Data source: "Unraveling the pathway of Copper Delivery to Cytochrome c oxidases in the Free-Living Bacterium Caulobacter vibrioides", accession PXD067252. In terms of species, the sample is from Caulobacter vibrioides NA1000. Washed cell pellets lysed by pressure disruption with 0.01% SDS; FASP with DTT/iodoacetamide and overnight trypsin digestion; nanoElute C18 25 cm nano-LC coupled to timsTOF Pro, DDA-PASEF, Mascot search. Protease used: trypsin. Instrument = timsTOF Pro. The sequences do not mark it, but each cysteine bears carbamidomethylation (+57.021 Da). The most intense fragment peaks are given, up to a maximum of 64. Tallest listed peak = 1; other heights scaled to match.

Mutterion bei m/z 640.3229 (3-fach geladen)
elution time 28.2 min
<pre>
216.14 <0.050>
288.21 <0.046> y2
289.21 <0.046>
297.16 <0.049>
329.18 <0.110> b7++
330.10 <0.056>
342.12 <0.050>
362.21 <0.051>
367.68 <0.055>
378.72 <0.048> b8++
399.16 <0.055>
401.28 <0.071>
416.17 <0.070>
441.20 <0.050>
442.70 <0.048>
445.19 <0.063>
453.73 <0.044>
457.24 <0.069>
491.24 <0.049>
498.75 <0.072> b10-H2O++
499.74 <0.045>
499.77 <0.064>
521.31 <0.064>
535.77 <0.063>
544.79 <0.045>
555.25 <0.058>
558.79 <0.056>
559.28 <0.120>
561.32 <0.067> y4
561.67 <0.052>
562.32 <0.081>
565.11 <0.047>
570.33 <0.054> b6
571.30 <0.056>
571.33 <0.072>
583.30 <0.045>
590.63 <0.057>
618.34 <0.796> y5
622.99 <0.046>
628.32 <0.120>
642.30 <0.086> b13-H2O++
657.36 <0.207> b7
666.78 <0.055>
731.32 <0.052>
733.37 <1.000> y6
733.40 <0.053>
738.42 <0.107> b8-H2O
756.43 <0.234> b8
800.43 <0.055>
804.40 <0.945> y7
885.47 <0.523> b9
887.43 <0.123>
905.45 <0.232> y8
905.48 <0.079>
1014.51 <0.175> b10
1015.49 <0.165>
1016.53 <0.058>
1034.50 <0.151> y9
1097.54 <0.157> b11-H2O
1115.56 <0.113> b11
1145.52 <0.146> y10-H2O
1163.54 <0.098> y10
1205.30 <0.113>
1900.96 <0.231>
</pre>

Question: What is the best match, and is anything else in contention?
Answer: LKEAGASVEETADGCIIR, 99%

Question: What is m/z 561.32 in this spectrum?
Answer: The ion y4 gives the peak at m/z 561.32; it corresponds to the last 4 residues (CIIR), charge 1+.

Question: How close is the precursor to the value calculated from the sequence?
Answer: Since the calculated m/z is 640.3228, the error works out to +0.1 ppm.

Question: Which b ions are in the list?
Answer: b6, b7, b8, b9, b10 and b11.